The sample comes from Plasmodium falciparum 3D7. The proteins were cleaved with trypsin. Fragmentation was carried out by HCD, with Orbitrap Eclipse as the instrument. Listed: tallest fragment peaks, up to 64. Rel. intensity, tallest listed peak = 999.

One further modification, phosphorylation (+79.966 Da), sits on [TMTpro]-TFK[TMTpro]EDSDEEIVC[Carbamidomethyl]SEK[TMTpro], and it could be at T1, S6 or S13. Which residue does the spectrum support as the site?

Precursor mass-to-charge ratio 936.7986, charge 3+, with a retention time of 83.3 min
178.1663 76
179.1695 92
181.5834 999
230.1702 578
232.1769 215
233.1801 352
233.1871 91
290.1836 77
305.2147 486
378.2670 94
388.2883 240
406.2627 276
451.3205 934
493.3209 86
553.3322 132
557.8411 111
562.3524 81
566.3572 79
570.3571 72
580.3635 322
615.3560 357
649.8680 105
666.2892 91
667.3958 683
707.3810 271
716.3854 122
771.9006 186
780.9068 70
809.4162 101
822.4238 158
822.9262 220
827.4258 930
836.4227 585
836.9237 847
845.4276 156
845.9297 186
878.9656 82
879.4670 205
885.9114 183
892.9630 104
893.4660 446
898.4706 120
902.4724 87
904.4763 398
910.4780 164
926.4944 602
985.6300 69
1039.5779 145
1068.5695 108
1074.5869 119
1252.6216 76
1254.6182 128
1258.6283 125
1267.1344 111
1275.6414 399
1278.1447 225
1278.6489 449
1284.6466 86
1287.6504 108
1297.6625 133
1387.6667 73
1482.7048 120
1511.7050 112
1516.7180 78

So it is S6: [TMTpro]-TFK[TMTpro]EDS[Phospho]DEEIVC[Carbamidomethyl]SEK[TMTpro]. Modification at S6 explains b(1) at 406.2627, b(2) at 553.3322 and b(5)++ at 615.3560; modification at T1 does not. Ion evidence (y(3) at 667.3958, y(4) at 827.4258 and y(5) at 926.4944) fits S6, not S13.

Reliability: 0.99
Fragment annotation:
451.3205,y(1)
827.4258,y(4)
836.9237,b(9)-H3PO4++ isotope
667.3958,y(3)
926.4944,y(5)
836.4227,b(9)-H3PO4++
305.2147,intact tag
615.3560,b(5)++
580.3635,y(2)
406.2627,b(1)
707.3810,b(7)-H3PO4++
771.9006,b(8)-H3PO4++
1039.5779,y(6)
1297.6625,y(8)
553.3322,b(2)
557.8411,b(4)++
649.8680,b(6)-H3PO4++
892.9630,b(10)-H3PO4++
809.4162,y(4)-H2O
378.2670,a(1)
493.3209,b(3)++
562.3524,y(2)-H2O
985.6300,b(3)